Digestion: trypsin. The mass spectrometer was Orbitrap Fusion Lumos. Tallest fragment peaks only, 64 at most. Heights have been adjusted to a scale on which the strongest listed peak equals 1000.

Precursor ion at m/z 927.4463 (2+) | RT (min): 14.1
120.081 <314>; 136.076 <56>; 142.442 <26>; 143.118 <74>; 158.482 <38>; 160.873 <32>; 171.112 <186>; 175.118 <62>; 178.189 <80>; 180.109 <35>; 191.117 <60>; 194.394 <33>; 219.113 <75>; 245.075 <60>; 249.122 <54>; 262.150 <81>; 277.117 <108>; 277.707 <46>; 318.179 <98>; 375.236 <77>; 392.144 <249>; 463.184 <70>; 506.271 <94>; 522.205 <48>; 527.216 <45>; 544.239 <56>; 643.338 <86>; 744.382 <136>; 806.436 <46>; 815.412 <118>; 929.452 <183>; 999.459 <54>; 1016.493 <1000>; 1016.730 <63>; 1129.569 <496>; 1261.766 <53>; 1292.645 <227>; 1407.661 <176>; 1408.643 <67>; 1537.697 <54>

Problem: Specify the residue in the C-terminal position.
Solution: Arginine, symbol R.

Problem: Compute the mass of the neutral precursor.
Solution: In daltons, 1852.878, from (m/z − 1.00728) × 2.

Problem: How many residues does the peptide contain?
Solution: The peptide is 16 residues long.

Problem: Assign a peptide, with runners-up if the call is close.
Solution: VAFEDYISNATHMLSR (0.99)

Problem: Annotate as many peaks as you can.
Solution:
Imm-F: 120.081
Imm-Y: 136.076
a2+: 143.118
b2+: 171.112
y1+: 175.118
int AF-CO: 191.117
int AF: 219.113
int ED: 245.075
int FE-CO: 249.122
y2+: 262.150
int FE: 277.117
b3+: 318.179
y3+: 375.236
int FED: 392.144
int AFED: 463.184
y4+: 506.271
b5-H2O+: 544.239
y5+: 643.338
y6+: 744.382
y7+: 815.412
y8+: 929.452
y9-NH3+: 999.459
y9+: 1016.493
y10+: 1129.569
y11+: 1292.645
y12+: 1407.661